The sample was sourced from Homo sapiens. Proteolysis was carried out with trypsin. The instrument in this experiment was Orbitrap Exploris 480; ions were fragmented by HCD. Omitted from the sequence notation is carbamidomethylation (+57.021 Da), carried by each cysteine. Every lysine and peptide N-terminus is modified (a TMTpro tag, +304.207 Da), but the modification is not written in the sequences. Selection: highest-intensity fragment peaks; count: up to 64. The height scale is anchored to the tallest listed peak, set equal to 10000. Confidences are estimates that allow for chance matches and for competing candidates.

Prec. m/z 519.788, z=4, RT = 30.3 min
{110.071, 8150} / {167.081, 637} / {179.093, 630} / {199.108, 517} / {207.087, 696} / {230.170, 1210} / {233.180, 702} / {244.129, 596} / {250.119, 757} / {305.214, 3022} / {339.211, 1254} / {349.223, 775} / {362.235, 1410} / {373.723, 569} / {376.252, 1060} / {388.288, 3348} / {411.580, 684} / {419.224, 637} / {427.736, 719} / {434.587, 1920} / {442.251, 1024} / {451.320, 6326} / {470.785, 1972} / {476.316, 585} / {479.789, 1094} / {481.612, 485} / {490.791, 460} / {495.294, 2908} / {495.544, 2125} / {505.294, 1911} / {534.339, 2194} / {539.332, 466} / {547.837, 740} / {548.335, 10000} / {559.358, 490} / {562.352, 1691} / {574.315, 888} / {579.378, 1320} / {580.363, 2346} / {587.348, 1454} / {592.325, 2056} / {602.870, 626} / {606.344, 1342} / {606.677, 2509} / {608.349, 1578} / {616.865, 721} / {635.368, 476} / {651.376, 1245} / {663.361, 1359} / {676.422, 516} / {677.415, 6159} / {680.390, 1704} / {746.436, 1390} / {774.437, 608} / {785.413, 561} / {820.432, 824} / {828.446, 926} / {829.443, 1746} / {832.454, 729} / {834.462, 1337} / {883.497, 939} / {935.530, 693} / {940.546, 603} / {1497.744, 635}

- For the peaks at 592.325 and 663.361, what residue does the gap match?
  Gap of 71.036 observed, consistent with residue mass 71.037 for alanine (A).

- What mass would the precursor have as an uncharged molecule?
  2075.123 Da; that is (m/z − 1.00728) times 4.

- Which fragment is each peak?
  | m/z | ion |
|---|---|
| 451.320 | y1 |
| 580.363 | y2 |
| 677.415 | y3 |
| 339.211 | y3 2+ |
| 376.252 | b1 |
| 505.294 | b2 |
| 592.325 | b3 |
| 663.361 | b4 |
| 548.335 | b5 2+ |
| 616.865 | b6 2+ |
| 411.580 | b6 3+ |
| 562.352 | y2-H2O |
| 746.436 | y4-H3PO4 |
| 373.723 | y4-H3PO4 2+ |
| 883.497 | y5-H3PO4 |
| 442.251 | y5-H3PO4 2+ |
| 574.315 | b3-H2O |
| 539.332 | b5-H2O 2+ |
| 608.349 | b6-NH3 2+ |
| 651.376 | b7-H3PO4 2+ |
| 635.368 | a4 |
| 495.294 | precursor-H3PO4 4+ |
| 110.071 | imm(H) |
| 305.214 | cleaved tag |
| 495.544 | precursor-H3PO4 4+ isotope |

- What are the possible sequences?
  AESAKHS[+79.9663]PEK
Assignment confidence: 99%

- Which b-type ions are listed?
  b1, b2, b3, b4, b5 and b6.

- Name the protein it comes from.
  TBC1 domain family member 8B (TBC1D8B, Q0IIM8), residues 947 to 956.

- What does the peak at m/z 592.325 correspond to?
  That's b3 at m/z 592.325, in other words the first 3 residues (AES), charge 1+.